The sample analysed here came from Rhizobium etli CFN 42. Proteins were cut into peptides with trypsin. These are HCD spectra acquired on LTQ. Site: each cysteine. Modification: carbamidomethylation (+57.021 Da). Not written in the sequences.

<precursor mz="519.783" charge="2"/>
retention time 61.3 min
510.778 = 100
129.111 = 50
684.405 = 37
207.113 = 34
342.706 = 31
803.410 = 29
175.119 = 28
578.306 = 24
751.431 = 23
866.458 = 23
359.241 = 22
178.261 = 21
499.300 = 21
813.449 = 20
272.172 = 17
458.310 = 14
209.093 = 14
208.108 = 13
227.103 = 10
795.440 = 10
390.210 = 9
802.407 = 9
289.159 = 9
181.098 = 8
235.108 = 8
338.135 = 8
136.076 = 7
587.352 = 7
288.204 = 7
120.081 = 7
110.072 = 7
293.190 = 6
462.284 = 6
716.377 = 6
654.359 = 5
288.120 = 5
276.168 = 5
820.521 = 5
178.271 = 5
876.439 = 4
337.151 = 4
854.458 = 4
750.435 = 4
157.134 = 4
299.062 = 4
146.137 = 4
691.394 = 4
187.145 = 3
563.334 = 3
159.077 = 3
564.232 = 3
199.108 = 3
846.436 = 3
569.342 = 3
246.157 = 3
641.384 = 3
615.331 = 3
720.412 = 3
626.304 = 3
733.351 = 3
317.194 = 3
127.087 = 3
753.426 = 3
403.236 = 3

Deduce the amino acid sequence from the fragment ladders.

The precursor ion (m/z 519.783, charge 2+) has a neutral mass of 1037.551 Da.

The y series goes from the C-terminus, and its starting value is water plus a proton (19.018):
y1 175.119: +156.101 = R
y2 288.204: +113.085 = L/I
y3 359.241: +71.037 = A
y4 458.310: +99.069 = V
y5 587.352: +129.042 = E
y6 684.405: +97.053 = P
y7 813.449: +129.044 = E
What remains between the final y ion and the whole peptide (MH+)? 225.11 = perhaps P + Q (order unknown)

What the steps support is {225.11}EPEVALR; they leave the rest open. L = Leu or Ile.

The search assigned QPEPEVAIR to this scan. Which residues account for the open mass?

225.11 Da is QP, whose residues add up to 225.111.
Peptide mass: 1037.551 Da (calculated).

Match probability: 0.99
Fragment annotation:
175.119: y1
288.204: y2
359.241: y3
458.310: y4
587.352: y5
684.405: y6
342.706: y6++
813.449: y7
569.342: y5-H2O
795.440: y7-H2O
208.108: b2-H2O
209.093: b2-NH3
337.151: b3-H2O
338.135: b3-NH3
564.232: b5-NH3
733.351: b7-H2O
846.436: b8-H2O
510.778: precursor-H2O++
199.108: internal PE-CO
227.103: internal PE